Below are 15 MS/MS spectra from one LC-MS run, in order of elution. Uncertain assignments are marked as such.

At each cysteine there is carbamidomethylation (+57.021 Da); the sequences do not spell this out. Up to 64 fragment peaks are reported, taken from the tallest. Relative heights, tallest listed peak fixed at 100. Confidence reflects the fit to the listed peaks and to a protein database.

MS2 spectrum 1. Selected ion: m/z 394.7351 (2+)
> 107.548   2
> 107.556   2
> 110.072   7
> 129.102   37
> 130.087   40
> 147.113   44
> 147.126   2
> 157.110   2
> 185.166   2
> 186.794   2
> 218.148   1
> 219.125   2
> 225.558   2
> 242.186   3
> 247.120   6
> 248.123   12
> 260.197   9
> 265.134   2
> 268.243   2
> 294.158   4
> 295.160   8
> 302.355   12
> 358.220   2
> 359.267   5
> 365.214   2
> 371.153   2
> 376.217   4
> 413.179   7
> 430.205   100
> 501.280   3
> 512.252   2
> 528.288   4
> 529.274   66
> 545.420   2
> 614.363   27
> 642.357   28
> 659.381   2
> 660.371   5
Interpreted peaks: {"b4": 430.21, "b5": 529.27, "y1": 147.11, "y1-17": 130.09, "y1-18": 129.10, "b6": 642.36, "a6": 614.36, "y2": 260.20, "b4-17": 413.18, "y3": 359.27, "a5": 501.28, "y2-18": 242.19, "b5-17": 512.25}
Likeliest peptide: RGTDVLK
Conf.: toss-up, 60%

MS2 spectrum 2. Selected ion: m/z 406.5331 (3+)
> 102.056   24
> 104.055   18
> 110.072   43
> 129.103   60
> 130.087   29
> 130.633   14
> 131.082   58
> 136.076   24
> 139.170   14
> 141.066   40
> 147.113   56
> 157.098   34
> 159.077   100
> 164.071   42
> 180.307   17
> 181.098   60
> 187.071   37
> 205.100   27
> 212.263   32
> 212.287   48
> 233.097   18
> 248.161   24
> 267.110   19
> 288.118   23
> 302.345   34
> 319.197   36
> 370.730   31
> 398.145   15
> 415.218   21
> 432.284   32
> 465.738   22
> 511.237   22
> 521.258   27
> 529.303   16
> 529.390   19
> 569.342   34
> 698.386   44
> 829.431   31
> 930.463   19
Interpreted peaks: {"b2": 159.08, "y1-18": 129.10, "a2": 131.08, "y1": 147.11, "y6": 698.39, "imm(H)": 110.07, "b2-18": 141.07, "GE internal": 187.07, "y3": 319.20, "y5": 569.34, "y4": 432.28, "y7": 829.43, "y1-17": 130.09, "TM-28 internal": 205.10, "y9-18^2": 521.26, "y2": 248.16, "imm(E)": 102.06, "b3": 288.12, "y8^2": 465.74, "MEHI internal": 511.24, "y7^2": 415.22, "y8": 930.46, "EH internal": 267.11, "TM internal": 233.10, "imm(M)": 104.06}
Likeliest peptide: TGETMEHIATK
Conf.: near certain, 99%
PTMs: none
Elemental formula: C50H84N14O19S

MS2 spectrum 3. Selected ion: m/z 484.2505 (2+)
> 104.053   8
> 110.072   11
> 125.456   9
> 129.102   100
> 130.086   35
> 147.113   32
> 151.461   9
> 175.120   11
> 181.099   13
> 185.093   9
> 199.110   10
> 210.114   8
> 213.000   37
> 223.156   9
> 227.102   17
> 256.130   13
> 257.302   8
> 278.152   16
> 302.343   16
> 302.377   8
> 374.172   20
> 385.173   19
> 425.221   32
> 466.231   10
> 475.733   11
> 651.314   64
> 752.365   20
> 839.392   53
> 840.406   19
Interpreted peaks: {"y1-18": 129.10, "y5": 651.31, "y7": 839.39, "y1-17": 130.09, "y1": 147.11, "y3": 425.22, "PEF internal": 374.17, "y6": 752.37, "PE internal": 227.10, "y2": 278.15, "prec-17^2": 475.73, "b2-17": 199.11, "imm(M)": 104.05}
Likeliest peptide: KSTPEFMK
Conf.: near certain, 99%
PTMs: none
Elemental formula: C43H70N10O13S

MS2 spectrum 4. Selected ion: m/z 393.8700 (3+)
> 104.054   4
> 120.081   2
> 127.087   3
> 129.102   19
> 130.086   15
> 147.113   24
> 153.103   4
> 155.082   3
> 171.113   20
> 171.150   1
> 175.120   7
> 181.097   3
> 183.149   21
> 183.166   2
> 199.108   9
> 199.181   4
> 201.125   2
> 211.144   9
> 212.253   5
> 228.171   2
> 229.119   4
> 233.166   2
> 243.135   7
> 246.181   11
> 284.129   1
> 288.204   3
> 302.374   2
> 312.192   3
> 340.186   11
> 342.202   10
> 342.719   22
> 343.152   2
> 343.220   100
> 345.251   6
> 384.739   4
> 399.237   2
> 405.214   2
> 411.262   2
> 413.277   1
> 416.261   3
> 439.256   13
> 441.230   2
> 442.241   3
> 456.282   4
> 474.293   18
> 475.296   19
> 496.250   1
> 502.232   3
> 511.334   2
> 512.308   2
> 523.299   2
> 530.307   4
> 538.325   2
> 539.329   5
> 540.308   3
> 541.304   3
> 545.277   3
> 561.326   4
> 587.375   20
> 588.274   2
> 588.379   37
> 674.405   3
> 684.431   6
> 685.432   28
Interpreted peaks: {"y1": 175.12, "y4": 530.31, "imm(M)": 104.05, "y3": 416.26, "b4-17": 502.23, "y2": 288.20, "imm(F)": 120.08, "y3-17": 399.24, "b3": 405.21}
Likeliest peptide: KFENMNQIR
Conf.: very likely, 90%
PTMs: none
Elemental formula: C50H82N16O15S
Looks chimeric with: TPIEVVK [z=2] - y1 147.11, b2 199.11, y2 246.18, b3 312.19, y3 345.25, y4 474.29, b5 540.31, y5 587.38, y6 684.43

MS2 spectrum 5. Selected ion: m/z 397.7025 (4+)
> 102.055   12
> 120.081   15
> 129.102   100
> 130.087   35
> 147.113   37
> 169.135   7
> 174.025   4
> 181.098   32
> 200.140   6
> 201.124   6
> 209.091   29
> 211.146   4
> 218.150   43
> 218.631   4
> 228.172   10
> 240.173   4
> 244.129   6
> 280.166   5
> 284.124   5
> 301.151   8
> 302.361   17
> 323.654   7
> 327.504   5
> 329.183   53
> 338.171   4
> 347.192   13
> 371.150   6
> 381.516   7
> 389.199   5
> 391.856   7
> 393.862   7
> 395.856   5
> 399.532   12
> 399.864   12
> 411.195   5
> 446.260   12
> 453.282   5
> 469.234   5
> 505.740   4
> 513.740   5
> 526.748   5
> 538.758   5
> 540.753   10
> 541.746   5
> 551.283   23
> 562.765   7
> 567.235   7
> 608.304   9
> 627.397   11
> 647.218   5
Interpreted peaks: {"y1-18": 129.10, "y2": 218.15, "y1": 147.11, "y1-17": 130.09, "imm(F)": 120.08, "imm(E)": 102.06, "y5": 608.30, "y2-17": 201.12, "y2-18": 200.14, "b2": 244.13, "b4-17": 469.23}
Likeliest peptide: DKLEQDLHFENAK isolated at M+1
Conf.: long shot, 35%
Not ruled out: TLNLQDESTVNEPK (long shot, 30%)
More than one sequence is compatible with the scan.

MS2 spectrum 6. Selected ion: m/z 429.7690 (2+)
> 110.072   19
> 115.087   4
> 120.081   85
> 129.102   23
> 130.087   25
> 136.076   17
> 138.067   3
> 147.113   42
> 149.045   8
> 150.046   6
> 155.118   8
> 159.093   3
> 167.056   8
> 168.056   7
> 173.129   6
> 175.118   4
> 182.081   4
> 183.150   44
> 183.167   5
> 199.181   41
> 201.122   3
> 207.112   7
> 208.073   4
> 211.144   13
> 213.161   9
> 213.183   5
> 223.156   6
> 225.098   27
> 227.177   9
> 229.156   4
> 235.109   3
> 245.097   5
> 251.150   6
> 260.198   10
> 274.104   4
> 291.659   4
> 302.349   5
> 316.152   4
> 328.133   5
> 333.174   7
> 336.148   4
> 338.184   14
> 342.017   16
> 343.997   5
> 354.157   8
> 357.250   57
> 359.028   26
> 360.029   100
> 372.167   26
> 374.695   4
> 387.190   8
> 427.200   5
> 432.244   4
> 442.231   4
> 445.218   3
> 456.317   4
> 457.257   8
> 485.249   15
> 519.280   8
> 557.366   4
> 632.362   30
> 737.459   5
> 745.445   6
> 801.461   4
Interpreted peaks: {"y1": 147.11, "a2": 199.18, "y6": 632.36, "y1-17": 130.09, "y1-18": 129.10, "b2": 227.18, "y5": 519.28, "y7": 745.45, "y2-17": 229.16, "y4": 432.24}
Likeliest peptide: LILSDAVK
Conf.: very likely, 85%
PTMs: none
Elemental formula: C39H71N9O12

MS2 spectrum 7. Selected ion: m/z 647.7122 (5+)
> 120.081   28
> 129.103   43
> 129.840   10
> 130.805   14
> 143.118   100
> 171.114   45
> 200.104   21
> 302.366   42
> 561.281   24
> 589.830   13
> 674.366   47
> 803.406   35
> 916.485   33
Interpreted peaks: {"a2": 143.12, "y5": 674.37, "b2": 171.11, "y6": 803.41, "y7": 916.49, "imm(F)": 120.08, "y4": 561.28, "AQ internal": 200.10}
Likeliest peptide: AVAQLNHCNSFQFAKDDDEKLELWEAR
Conf.: toss-up, 60%

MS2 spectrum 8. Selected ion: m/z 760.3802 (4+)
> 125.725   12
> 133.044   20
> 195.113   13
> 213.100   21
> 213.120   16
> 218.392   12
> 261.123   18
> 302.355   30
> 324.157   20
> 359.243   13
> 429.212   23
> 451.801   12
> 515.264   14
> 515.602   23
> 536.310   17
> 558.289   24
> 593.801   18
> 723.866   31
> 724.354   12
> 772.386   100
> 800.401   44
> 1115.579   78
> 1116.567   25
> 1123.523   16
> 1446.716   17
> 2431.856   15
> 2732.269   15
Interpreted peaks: {"y14^2": 772.39, "y10": 1115.58, "b8": 800.40, "y13^2": 723.87, "y10^2": 558.29, "y14^3 isotope": 515.60, "PPYA internal": 429.21, "PPE internal": 324.16, "imm(C(cam))": 133.04, "y11^2": 593.80, "PY internal": 261.12, "PPELV internal": 536.31, "y13": 1446.72, "b11": 1123.52, "y14^3": 515.26, "y3": 359.24, "PP internal": 195.11}
Likeliest peptide: LGPLQGSM[+15.9949]PPELVCPPYAPGETKEDIAR
Conf.: very likely, 90%
PTMs: oxidation on M8
Elemental formula: C133H212N34O43S2

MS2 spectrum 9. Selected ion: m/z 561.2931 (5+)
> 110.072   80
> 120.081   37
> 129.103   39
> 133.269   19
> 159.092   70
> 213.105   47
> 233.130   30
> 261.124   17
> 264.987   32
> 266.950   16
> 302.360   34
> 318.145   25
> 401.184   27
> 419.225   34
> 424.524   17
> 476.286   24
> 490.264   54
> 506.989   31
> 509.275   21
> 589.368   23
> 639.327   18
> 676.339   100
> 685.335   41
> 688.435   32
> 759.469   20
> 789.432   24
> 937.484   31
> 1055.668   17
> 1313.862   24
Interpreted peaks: {"y6": 676.34, "imm(H)": 110.07, "imm(W)": 159.09, "y5": 490.26, "b12^2": 685.34, "y1-18": 129.10, "y4": 419.23, "PY-28 internal": 233.13, "PYG internal": 318.15, "y7": 789.43, "PY internal": 261.12}
Likeliest peptide: TKHEDGKITEETIPYGTLIWATGNK
Conf.: toss-up, 60%

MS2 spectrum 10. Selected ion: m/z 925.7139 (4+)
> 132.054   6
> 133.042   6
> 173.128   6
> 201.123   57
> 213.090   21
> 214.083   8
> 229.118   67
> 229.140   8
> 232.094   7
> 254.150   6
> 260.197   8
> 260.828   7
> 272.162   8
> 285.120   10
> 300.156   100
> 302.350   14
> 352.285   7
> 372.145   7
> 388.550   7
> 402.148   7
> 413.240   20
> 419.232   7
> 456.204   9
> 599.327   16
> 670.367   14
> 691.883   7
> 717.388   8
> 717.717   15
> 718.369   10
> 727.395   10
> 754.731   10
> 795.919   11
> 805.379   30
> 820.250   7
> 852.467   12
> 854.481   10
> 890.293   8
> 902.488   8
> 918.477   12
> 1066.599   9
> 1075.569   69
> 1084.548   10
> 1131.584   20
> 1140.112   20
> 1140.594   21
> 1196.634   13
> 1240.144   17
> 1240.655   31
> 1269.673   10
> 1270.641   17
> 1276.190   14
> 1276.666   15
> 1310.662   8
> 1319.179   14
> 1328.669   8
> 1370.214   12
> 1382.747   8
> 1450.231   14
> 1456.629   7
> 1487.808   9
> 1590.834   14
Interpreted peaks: {"b3": 300.16, "y20^2": 1075.57, "b2": 229.12, "a2": 201.12, "y23^2 isotope": 1240.66, "b4": 413.24, "y21^2": 1140.11, "y21-17^2": 1131.58, "y23^2": 1240.14, "y5": 599.33, "y20^3 isotope": 717.72, "y6": 670.37, "y15": 1590.83, "y25^2": 1319.18, "y22^2": 1196.63, "y16^2": 852.47, "y15^2": 795.92, "y8": 854.48, "y14^2": 727.40, "y10": 1084.55, "y12": 1269.67, "y25-17^2": 1310.66, "y20^3": 717.39, "y13": 1382.75, "a3": 272.16, "SSG-18 internal": 214.08, "SSG internal": 232.09, "y8-17^2": 419.23, "y13^2": 691.88, "imm(C(cam))": 133.04}
Likeliest peptide: DIALSSGSACTSASLEPSYVLHALGKDDALAHSSIR
Conf.: very likely, 90%
PTMs: only the fixed ones
Elemental formula: C157H255N45O56S

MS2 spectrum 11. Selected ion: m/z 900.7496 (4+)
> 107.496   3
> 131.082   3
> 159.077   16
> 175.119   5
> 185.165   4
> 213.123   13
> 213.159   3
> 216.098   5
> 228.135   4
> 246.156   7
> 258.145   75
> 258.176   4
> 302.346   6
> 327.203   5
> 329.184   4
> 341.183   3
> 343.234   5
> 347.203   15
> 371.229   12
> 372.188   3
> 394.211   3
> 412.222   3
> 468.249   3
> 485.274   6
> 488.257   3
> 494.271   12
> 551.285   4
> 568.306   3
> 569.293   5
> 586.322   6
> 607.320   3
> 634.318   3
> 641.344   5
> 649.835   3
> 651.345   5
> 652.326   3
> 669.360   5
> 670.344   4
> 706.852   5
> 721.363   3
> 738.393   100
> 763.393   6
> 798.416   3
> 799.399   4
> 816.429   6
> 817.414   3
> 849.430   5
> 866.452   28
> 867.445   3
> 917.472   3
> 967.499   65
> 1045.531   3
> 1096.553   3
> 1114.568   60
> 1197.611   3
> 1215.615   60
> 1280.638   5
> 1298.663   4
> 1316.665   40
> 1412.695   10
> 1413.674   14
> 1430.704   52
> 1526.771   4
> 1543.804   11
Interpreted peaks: nothing assigned
Likeliest peptide: unknown

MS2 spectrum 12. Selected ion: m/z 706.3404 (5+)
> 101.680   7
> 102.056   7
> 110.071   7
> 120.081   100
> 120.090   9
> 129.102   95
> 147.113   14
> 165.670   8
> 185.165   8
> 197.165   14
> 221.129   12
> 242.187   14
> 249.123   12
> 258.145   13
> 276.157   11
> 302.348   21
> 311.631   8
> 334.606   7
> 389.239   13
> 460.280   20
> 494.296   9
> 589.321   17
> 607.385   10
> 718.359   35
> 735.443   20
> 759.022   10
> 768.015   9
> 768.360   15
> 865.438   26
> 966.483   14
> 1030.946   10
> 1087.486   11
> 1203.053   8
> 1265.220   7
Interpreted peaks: {"imm(F)": 120.08, "y1-18": 129.10, "y6": 718.36, "y7": 865.44, "y4": 460.28, "y5": 589.32, "b2": 242.19, "y8": 966.48, "y1": 147.11, "y3": 389.24, "y2-18": 258.15, "FT-28 internal": 221.13, "FT internal": 249.12, "y2": 276.16, "b19^3": 768.02, "imm(E)": 102.06, "imm(H)": 110.07}
Likeliest peptide: KIPNSAIADM[+15.9949]EKEWYHENELFTFEEALEK
Conf.: very likely, 90%
PTMs: oxidation on M10
Elemental formula: C159H235N37O52S

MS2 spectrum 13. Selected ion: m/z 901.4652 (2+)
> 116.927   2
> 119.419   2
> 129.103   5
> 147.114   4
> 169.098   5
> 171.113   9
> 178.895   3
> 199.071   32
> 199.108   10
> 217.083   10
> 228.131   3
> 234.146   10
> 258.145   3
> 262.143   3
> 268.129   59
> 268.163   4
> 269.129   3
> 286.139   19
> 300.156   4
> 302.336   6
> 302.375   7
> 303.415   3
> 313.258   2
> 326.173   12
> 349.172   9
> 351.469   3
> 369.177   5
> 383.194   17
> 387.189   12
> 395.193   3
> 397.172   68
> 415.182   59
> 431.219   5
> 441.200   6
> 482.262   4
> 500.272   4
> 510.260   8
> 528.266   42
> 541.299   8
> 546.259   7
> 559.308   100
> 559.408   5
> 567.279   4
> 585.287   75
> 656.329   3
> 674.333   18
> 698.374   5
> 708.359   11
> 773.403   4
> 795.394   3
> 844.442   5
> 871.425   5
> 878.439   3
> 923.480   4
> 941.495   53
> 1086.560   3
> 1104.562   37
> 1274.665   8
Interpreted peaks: nothing assigned
Likeliest peptide: unknown

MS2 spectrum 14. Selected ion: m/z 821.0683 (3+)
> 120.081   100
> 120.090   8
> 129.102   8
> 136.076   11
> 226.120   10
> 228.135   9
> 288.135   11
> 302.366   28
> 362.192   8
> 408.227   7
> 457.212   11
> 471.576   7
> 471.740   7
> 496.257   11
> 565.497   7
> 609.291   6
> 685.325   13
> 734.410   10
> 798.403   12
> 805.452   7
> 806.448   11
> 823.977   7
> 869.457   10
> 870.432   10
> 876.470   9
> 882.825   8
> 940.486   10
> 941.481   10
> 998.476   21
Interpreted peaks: {"imm(F)": 120.08, "b12": 998.48, "y5": 685.33, "y6": 798.40, "y3": 457.21, "imm(Y)": 136.08, "b6": 496.26, "b3": 226.12, "y6-64": 734.41, "y8": 940.49, "y7": 869.46, "y1-18": 129.10, "y7-64": 805.45}
Likeliest peptide: AGPQAALM[+15.9949]GGAGFAAFSAAIDLYM[+15.9949]K
Conf.: very likely, 90%
PTMs: oxidation on M8 and oxidation on M24
Elemental formula: C110H169N27O33S2

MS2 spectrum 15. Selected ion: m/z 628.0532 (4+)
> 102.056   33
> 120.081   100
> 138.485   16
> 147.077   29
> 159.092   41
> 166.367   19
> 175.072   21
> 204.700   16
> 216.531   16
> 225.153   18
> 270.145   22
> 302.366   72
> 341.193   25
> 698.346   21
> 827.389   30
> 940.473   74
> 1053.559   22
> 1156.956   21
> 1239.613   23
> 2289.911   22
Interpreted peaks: {"imm(F)": 120.08, "y8": 940.47, "imm(W)": 159.09, "imm(E)": 102.06, "y7": 827.39, "a2": 147.08, "y3": 341.19, "y9": 1053.56, "b3-18": 270.15, "b2": 175.07, "y6": 698.35}
Likeliest peptide: SSLSEFTEGGFQWIIEDIEHGK
Conf.: very likely, 90%
PTMs: none
Elemental formula: C113H165N27O38

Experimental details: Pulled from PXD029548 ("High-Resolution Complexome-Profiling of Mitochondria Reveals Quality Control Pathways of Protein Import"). The biological material was derived from Saccharomyces cerevisiae. Proteolysis: trypsin. The experiment used Orbitrap Exploris 480 as its mass spectrometer.